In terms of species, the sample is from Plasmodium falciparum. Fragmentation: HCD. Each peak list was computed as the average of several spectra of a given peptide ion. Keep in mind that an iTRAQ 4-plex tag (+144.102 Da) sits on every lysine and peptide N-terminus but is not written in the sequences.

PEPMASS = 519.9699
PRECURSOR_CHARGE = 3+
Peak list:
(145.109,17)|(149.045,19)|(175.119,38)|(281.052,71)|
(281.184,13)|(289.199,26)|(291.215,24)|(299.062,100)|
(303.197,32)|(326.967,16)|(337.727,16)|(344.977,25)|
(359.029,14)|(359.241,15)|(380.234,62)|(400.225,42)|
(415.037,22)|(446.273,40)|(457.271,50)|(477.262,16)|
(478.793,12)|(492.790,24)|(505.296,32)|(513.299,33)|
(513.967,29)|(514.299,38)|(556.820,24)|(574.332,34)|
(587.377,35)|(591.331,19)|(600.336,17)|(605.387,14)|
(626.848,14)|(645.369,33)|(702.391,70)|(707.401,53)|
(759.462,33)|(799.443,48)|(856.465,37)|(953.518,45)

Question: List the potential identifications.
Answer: SKTPGPGAQSALR 0.99

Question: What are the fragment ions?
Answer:
- tag ion, 145.109
- y1, 175.119
- b3++, 303.197
- y3, 359.241
- b5++, 380.234
- y8++, 400.225
- y4, 446.273
- b7++, 457.271
- y10++, 477.262
- b8++, 492.790
- precursor-H2O+++, 513.967
- precursor-NH3+++, 514.299
- b9++, 556.820
- y5, 574.332
- b3-H2O, 587.377
- b10-H2O++, 591.331
- b10++, 600.336
- b3, 605.387
- b11-H2O++, 626.848
- y6, 645.369
- y7, 702.391
- b5, 759.462
- y8, 799.443
- y9, 856.465
- y10, 953.518

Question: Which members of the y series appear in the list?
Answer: y1, y3, y4, y5, y6, y7, y8, y9 and y10.

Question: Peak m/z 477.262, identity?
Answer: m/z 477.262, ion y10++, the last 10 residues (PGPGAQSALR), charge 2+.